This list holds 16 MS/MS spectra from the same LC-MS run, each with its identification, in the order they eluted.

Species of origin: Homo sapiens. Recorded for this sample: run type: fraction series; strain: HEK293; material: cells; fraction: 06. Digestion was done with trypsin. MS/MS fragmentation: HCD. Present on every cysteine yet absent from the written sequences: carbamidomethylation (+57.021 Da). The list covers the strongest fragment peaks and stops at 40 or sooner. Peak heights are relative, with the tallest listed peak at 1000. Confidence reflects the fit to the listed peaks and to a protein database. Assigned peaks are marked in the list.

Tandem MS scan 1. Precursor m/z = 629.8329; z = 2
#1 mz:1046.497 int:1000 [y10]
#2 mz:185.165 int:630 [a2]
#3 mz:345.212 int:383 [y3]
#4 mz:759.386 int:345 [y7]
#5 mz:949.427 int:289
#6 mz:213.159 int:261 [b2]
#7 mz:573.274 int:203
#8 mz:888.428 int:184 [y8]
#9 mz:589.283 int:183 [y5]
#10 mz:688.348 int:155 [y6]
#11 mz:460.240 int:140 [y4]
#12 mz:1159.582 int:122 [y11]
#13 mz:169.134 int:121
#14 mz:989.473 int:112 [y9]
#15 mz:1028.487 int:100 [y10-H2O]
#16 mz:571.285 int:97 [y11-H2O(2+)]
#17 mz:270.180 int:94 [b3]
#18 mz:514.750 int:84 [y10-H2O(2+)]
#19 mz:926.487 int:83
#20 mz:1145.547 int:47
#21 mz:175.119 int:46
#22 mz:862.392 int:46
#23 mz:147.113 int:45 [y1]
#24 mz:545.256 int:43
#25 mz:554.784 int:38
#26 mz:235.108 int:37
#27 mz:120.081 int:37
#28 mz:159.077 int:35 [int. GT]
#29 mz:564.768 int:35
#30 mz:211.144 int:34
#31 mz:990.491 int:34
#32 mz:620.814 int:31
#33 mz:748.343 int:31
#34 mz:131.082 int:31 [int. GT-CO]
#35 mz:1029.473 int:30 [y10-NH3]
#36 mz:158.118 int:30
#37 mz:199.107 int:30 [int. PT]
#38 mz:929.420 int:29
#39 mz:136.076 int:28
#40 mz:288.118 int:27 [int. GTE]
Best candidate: VLGTEAVQ[Deamidated]DPTK, 0.99
Molecular formula: C54H91N13O21 | Source protein: U4/U6 small nuclear ribonucleoprotein Prp3 (PRPF3, O43395)

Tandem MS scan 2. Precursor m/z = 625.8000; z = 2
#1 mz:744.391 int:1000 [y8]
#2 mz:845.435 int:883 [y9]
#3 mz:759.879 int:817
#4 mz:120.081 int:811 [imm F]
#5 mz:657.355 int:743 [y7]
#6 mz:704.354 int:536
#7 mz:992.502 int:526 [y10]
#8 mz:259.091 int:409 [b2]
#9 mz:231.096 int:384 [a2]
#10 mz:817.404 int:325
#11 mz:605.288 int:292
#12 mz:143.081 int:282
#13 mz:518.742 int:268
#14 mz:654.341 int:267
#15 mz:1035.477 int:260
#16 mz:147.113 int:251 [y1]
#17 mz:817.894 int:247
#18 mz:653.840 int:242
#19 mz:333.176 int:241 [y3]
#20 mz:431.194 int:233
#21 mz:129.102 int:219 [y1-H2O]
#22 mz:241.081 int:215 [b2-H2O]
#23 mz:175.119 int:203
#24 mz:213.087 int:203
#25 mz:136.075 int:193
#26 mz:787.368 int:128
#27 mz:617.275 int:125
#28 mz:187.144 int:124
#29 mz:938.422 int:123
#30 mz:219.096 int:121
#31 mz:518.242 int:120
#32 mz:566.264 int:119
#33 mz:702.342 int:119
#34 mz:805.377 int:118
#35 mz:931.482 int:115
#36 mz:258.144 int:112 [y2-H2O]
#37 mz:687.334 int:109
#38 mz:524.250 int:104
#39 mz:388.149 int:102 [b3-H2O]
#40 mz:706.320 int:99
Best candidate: EEFTSGGPLGQ[Deamidated]K, 0.99
Molecular formula: C54H83N13O21 | Source protein: Platelet-activating factor acetylhydrolase IB subunit beta (PAFAH1B1, P43034)

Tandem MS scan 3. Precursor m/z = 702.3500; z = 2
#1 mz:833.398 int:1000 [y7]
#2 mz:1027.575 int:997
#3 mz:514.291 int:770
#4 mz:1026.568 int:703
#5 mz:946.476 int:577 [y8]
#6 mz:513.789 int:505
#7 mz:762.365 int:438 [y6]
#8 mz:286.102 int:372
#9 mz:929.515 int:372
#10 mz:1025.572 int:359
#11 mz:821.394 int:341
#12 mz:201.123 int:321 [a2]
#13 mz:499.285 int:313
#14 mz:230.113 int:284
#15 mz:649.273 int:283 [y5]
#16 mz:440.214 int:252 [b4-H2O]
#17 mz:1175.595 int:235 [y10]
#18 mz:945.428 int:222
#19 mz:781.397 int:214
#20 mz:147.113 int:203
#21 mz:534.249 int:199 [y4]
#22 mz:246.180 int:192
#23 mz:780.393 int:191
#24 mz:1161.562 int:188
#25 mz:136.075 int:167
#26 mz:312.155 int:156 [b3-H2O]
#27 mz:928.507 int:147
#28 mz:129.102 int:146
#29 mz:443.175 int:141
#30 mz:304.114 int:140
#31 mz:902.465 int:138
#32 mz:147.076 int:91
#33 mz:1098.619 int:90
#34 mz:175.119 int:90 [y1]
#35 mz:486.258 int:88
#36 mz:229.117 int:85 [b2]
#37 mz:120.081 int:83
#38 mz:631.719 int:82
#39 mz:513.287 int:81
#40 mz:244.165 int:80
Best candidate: Q[Deamidated]VTQLAIDTEER, 0.90
Molecular formula: C58H98N16O24 | Source protein: Eukaryotic translation initiation factor 4 gamma 1 (EIF4G1, Q04637)

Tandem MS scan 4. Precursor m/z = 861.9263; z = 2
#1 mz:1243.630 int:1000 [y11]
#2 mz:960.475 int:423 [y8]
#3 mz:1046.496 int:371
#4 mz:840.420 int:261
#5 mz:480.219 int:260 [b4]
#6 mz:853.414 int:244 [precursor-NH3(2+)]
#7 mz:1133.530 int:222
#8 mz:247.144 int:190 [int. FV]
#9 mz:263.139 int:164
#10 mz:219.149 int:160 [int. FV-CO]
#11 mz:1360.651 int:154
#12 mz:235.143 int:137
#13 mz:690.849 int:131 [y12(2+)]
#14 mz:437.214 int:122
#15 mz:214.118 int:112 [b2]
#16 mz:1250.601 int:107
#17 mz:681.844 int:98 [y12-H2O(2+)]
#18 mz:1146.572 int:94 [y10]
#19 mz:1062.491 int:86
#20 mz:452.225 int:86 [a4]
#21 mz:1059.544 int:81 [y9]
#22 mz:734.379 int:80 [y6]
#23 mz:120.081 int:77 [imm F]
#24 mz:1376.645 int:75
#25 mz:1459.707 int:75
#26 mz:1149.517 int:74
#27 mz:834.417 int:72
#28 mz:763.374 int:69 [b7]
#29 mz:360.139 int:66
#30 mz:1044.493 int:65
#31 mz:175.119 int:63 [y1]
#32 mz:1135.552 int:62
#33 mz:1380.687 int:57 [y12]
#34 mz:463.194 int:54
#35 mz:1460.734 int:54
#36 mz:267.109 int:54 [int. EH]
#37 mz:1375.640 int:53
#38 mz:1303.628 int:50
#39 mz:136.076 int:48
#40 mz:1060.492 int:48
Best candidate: [Carbamyl]-AVEHPSVPESPEFVR, 0.99
Molecular formula: C76H115N21O25 | Source protein: StAR-related lipid transfer protein 7, mitochondrial (STARD7, Q9NQZ5)

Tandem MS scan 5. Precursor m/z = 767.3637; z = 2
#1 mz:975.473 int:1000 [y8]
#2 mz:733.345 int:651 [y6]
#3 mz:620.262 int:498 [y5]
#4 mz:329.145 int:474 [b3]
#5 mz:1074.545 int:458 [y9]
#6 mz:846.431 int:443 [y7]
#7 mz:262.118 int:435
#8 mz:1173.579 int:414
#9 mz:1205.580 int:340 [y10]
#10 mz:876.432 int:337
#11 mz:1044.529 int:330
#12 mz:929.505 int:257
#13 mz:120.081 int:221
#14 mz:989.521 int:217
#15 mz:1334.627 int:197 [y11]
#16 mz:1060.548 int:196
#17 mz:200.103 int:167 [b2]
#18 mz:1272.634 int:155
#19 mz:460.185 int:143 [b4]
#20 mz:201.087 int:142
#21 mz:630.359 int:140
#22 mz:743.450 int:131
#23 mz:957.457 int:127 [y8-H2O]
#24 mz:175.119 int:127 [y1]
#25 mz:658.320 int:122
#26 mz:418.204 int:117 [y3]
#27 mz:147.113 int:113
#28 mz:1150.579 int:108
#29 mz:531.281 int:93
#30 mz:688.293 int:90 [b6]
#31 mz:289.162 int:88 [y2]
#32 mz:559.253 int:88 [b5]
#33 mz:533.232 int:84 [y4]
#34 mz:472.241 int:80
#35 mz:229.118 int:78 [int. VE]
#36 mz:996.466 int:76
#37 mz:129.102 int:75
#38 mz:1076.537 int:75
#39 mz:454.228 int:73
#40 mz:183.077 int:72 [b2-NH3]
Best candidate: AQQ[Deamidated]MVEILSDENR, 0.95
Molecular formula: C62H104N18O25S | Source protein: Angiomotin (AMOT, Q4VCS5)

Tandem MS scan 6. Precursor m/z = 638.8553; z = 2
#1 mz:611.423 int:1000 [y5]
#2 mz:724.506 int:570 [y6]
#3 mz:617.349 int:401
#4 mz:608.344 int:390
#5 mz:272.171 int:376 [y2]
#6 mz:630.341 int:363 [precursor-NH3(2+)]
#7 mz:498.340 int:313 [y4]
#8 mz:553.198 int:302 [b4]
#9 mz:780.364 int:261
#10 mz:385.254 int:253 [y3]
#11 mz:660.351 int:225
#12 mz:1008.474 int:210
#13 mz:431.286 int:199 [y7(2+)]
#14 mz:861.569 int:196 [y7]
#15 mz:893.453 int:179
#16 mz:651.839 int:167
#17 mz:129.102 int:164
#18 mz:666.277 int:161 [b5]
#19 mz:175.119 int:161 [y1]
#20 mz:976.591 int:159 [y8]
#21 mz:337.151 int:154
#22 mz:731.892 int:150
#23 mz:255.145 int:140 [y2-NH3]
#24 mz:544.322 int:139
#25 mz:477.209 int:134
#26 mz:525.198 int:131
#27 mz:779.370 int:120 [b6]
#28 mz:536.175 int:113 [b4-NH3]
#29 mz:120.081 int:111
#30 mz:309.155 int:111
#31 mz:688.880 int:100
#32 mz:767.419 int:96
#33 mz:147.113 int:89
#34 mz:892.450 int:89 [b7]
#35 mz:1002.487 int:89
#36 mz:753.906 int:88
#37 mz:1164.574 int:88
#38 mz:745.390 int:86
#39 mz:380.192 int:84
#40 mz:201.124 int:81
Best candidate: [Carbamyl]-EQDHIIIIPR, 0.99
Molecular formula: C56H93N17O17 | Source protein: Gamma-adducin (ADD3, Q9UEY8)

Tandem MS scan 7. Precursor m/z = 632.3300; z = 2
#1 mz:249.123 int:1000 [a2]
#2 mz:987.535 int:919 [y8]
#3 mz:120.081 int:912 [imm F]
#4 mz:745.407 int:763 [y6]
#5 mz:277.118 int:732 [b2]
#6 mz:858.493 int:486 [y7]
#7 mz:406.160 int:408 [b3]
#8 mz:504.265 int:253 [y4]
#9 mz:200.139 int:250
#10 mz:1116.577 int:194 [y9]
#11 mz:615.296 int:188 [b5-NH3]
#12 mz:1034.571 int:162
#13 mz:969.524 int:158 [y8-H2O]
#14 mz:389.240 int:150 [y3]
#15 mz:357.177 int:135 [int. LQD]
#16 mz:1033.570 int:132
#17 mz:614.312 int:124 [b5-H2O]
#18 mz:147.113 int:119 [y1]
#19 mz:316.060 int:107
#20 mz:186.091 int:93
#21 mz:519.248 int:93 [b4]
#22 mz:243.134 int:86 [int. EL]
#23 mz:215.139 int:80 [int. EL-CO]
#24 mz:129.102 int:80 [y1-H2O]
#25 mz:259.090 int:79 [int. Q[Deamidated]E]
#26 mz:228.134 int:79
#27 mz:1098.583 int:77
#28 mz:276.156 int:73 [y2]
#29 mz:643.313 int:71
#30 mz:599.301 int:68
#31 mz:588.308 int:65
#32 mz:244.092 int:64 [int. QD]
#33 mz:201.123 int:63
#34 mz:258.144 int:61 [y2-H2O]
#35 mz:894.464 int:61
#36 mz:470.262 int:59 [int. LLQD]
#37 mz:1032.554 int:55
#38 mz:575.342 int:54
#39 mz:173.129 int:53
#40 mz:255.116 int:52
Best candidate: FQ[Deamidated]ELLQDLEK, 0.99
Molecular formula: C57H90N12O20 | Source protein: Large ribosomal subunit protein mL64 (GADD45GIP1, Q8TAE8)

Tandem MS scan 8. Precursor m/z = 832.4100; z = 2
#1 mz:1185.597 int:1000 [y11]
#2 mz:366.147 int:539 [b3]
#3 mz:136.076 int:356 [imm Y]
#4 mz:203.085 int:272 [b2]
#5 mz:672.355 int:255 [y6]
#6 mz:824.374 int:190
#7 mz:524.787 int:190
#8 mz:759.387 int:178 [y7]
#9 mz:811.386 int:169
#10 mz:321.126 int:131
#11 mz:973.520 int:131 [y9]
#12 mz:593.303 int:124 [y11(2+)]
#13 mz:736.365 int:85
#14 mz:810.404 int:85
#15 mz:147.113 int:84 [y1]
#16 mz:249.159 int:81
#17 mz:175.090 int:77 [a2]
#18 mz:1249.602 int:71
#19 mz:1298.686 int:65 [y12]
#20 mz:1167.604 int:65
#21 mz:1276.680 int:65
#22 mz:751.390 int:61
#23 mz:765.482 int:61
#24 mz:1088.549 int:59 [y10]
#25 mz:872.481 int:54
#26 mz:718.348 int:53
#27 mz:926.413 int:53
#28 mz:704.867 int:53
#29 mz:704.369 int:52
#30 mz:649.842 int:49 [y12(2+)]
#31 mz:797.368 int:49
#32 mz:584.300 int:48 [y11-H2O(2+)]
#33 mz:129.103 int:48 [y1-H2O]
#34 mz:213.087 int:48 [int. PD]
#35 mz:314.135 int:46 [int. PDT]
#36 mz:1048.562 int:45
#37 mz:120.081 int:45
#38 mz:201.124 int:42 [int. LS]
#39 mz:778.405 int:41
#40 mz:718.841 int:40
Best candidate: AMYLPDTLSPADQ[Deamidated]LK, 0.90
Molecular formula: C74H118N16O25S | Source protein: Mitochondrial proton/calcium exchanger protein (LETM1, O95202)

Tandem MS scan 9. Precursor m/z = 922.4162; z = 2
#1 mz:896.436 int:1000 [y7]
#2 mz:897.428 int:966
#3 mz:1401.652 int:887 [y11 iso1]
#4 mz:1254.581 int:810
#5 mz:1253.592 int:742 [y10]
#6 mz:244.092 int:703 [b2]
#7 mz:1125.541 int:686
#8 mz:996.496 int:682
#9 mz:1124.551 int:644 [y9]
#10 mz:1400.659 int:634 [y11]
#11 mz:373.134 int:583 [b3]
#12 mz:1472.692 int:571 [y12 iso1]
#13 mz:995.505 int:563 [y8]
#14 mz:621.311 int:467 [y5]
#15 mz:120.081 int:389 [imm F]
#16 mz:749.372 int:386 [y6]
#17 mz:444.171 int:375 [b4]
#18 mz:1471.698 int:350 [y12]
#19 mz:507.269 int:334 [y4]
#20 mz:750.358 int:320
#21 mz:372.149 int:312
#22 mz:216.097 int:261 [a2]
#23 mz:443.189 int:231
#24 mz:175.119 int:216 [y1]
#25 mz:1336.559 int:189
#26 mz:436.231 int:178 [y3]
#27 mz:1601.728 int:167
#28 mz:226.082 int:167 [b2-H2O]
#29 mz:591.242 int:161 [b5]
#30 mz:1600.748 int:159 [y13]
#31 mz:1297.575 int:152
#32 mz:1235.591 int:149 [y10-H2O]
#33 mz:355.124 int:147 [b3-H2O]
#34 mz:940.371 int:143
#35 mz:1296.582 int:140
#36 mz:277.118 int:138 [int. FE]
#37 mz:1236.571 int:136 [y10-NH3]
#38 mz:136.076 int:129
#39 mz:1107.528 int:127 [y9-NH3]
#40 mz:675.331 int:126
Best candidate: NEQ[Deamidated]AFEEVFQNANFR, 0.99
Molecular formula: C81H114N22O28 | Source protein: Replication protein A 70 kDa DNA-binding subunit (RPA1, P27694)

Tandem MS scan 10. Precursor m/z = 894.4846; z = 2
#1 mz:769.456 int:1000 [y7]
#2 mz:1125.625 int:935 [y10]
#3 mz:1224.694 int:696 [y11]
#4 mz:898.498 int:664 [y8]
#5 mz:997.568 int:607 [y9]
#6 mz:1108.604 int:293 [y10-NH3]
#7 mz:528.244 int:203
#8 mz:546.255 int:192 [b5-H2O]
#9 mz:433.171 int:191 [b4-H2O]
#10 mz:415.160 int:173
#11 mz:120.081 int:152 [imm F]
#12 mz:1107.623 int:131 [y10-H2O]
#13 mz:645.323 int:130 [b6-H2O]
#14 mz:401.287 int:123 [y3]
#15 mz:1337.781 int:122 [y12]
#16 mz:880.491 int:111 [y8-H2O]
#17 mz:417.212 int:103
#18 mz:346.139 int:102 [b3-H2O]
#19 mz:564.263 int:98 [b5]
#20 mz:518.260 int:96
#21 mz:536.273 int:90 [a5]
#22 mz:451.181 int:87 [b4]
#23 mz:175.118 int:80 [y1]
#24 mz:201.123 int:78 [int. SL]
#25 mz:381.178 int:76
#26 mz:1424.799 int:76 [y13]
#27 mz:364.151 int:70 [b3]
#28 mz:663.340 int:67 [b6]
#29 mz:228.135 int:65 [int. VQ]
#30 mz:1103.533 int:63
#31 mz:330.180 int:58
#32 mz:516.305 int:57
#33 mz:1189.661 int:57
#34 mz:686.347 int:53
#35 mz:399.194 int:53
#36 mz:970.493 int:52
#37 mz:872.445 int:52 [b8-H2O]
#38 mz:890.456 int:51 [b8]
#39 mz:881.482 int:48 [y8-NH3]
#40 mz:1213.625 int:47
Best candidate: ESFSLVQVQ[Deamidated]PGVDIIR, 0.99
Molecular formula: C80H130N20O26 | Source protein: Large proline-rich protein BAG6 (BAG6, P46379)

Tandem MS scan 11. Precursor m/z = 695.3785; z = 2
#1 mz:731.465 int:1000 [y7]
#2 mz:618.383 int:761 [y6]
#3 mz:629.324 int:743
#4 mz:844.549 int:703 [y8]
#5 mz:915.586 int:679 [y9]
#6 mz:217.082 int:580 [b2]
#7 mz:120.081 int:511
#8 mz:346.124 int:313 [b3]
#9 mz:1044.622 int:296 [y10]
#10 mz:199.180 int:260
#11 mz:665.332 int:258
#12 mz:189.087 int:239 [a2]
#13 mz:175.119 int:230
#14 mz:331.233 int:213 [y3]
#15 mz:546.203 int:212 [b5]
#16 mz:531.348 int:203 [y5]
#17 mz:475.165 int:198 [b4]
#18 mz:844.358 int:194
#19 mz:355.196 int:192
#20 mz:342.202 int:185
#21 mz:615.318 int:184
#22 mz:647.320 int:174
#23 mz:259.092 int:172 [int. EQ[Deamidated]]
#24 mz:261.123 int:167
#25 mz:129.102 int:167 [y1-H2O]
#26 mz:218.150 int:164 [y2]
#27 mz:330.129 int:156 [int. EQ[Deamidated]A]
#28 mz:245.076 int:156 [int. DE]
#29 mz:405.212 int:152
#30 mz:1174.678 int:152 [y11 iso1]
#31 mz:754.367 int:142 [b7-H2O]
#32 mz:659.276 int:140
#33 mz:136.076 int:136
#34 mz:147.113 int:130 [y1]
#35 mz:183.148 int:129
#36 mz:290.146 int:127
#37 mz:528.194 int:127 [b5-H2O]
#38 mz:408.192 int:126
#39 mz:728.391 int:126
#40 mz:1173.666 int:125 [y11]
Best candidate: TDEQ[Deamidated]ALLSSILAK, 0.99
Molecular formula: C60H104N14O23 | Source protein: Ragulator complex protein LAMTOR1 (LAMTOR1, Q6IAA8)

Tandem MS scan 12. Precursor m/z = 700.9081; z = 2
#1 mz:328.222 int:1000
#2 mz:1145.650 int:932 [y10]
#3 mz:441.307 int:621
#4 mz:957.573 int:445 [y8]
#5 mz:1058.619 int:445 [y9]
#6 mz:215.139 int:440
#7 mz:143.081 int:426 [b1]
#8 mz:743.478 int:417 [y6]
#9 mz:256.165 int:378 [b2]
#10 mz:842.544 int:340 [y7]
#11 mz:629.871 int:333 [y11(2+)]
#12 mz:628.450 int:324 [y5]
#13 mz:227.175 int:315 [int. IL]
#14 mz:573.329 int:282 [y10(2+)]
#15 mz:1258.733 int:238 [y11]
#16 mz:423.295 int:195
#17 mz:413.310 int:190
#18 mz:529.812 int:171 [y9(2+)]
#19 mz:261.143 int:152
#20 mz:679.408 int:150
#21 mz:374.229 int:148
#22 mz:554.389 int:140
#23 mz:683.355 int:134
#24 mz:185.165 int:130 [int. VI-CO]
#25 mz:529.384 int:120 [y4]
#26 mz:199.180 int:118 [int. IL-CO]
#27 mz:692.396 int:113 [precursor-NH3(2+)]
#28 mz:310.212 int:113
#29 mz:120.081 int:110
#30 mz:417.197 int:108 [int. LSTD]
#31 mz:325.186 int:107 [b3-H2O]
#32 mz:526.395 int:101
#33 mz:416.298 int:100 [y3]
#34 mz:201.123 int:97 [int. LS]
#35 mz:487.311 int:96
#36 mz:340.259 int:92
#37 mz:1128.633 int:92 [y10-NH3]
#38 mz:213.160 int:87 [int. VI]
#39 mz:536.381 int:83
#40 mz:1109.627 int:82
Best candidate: [Carbamyl]-VLSTDVDVILRK, 0.99
Molecular formula: C61H109N17O20 | Source protein: Palmitoyl-protein thioesterase ABHD10, mitochondrial (ABHD10, Q9NUJ1)

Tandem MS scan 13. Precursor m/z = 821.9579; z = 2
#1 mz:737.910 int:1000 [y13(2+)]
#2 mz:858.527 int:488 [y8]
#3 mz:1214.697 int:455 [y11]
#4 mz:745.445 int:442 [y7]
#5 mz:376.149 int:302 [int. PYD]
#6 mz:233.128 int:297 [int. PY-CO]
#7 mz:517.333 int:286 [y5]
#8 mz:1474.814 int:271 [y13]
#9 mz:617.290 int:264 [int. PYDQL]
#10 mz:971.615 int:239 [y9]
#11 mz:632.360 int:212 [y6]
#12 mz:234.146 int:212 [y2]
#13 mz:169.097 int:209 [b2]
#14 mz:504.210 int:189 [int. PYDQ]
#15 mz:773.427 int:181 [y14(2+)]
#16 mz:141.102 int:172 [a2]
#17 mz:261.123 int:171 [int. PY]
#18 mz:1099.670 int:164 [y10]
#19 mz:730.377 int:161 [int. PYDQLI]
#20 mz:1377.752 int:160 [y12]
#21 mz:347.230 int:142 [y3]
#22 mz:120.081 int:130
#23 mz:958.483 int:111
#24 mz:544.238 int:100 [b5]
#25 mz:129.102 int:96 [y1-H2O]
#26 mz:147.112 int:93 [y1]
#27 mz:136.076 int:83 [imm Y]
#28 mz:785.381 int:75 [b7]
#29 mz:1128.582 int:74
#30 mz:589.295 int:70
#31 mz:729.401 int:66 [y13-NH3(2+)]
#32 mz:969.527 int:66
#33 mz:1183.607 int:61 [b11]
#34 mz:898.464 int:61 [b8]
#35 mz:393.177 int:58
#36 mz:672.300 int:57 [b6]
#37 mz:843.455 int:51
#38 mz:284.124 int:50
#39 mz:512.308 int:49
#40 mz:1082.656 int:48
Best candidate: PAPYDQLIIDGLLSK, 0.99
Molecular formula: C76H123N17O23 | Source protein: E3 SUMO-protein ligase PIAS4 (PIAS4, Q8N2W9)

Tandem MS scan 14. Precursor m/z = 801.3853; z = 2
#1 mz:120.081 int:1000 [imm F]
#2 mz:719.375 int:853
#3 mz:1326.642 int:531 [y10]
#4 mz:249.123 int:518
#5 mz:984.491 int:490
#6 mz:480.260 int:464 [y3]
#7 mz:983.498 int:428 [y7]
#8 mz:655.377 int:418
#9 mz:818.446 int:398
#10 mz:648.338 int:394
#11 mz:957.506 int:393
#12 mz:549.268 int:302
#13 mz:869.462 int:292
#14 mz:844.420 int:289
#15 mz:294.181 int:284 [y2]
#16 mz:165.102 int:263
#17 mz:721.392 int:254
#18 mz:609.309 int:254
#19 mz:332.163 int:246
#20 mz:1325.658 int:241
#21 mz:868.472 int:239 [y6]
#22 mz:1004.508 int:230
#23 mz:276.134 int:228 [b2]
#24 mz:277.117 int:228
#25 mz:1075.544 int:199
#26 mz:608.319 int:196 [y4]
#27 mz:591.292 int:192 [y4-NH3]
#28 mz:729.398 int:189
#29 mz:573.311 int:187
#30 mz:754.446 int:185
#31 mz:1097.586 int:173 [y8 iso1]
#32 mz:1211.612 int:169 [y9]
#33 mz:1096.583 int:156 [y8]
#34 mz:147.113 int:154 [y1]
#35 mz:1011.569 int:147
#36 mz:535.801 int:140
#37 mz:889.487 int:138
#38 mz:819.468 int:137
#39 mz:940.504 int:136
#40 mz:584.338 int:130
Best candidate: FQDN[Deamidated]LDFIQWFK, 0.95
Molecular formula: C78H104N16O21 | Source protein: Microtubule-associated protein RP/EB family member 2 (MAPRE2, Q15555)

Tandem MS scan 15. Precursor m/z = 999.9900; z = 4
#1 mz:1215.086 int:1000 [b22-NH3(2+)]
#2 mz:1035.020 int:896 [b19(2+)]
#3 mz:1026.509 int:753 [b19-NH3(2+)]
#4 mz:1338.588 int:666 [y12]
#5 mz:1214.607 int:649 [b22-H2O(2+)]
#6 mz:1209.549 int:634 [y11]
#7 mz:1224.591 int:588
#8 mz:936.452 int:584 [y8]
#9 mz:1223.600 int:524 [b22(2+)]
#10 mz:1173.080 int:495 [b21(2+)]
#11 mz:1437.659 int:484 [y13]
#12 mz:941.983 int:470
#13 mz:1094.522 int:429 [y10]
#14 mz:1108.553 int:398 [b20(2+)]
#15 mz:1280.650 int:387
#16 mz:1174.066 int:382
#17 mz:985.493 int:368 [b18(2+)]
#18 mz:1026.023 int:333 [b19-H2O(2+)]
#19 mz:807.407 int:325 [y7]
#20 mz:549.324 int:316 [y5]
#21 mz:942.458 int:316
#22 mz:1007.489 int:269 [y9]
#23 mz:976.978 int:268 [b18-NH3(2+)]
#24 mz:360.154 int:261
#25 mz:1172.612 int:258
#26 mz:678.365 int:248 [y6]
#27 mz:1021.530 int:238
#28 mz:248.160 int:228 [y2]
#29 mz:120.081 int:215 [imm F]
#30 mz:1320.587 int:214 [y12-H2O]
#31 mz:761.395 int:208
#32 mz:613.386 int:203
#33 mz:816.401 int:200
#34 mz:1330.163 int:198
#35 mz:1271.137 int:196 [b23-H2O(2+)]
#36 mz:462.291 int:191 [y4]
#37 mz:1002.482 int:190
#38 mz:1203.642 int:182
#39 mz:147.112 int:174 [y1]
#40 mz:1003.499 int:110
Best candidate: AHFNLDESGVLSLDRVESVFETLVEDSAEEESTLTK as its M+1 isotope, 0.90
Molecular formula: C172H271N43O66 | Source protein: Hypoxia up-regulated protein 1 (HYOU1, Q9Y4L1)

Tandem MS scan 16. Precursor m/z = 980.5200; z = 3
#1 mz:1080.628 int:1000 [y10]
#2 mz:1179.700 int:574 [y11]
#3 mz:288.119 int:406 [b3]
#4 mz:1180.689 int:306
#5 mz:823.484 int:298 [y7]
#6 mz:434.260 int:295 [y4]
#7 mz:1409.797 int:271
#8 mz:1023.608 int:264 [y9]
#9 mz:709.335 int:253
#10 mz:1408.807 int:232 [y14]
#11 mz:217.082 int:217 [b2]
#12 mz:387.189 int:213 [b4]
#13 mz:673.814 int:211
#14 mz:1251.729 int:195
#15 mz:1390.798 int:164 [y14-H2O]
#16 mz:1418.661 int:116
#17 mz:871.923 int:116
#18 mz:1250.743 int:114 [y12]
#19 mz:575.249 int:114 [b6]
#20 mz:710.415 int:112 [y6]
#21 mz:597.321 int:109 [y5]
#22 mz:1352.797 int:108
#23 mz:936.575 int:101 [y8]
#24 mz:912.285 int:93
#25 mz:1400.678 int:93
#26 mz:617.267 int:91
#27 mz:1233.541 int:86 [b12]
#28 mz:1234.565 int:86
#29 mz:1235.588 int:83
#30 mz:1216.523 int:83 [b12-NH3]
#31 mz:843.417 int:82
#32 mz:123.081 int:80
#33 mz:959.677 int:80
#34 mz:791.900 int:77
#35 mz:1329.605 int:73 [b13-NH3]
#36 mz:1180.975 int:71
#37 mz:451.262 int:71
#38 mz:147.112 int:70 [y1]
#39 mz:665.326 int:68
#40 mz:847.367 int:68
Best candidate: SEAVGMSNQTDLLALGTAVGSILLYSTVK as its M+1 isotope, 0.90
Molecular formula: C128H216N32O44S | Source protein: WD repeat-containing protein 43 (WDR43, Q15061)